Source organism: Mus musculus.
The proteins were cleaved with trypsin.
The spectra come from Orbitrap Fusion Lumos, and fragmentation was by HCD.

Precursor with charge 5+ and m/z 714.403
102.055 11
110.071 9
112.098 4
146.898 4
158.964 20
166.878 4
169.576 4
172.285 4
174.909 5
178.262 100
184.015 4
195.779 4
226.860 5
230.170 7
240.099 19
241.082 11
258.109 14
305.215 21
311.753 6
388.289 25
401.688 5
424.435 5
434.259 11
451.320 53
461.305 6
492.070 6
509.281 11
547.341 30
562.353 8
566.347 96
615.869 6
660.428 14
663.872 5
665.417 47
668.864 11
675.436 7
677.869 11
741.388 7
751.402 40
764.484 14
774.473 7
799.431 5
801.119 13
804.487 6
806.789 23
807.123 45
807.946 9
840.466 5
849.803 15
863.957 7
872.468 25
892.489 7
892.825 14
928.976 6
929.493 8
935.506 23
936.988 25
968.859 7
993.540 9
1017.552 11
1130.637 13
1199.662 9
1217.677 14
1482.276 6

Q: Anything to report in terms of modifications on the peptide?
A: Modified: yes (a TMTpro tag on the N-terminus, a TMTpro tag on K15 and a TMTpro tag on K22).

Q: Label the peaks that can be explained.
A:
m/z 451.320: y(1)
m/z 566.347: y(2)
m/z 665.417: y(3)
m/z 764.484: y(4)
m/z 434.259: b(1)
m/z 547.341: b(2)
m/z 660.428: b(3)
m/z 774.473: b(4)
m/z 1017.552: b(6)
m/z 1130.637: b(7)
m/z 1217.677: b(8)
m/z 677.869: b(9)++
m/z 751.402: b(10)++
m/z 807.946: b(11)++
m/z 872.468: b(12)++
m/z 936.988: b(13)++
m/z 993.540: b(14)++
m/z 806.789: b(15)+++
m/z 849.803: b(16)+++
m/z 892.489: b(17)+++
m/z 935.506: b(18)+++
m/z 1199.662: b(8)-H2O
m/z 668.864: b(9)-H2O++
m/z 799.431: b(11)-NH3++
m/z 863.957: b(12)-NH3++
m/z 240.099: internal-EQ-H2O
m/z 258.109: internal-EQ
m/z 562.353: internal-K[TMTpro]E
m/z 675.436: internal-EIK[TMTpro]
m/z 102.055: imm. E
m/z 110.071: imm. H
m/z 305.215: whole tag
m/z 807.123: b(15)+++ iso1
m/z 892.825: b(17)+++ iso1

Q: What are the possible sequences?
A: [TMTpro]-ELINNELSHFLEEIK[TMTpro]EQEVVDK[TMTpro]
Confidence in the match: secure, 99%

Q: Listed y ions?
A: y1, y2, y3 and y4.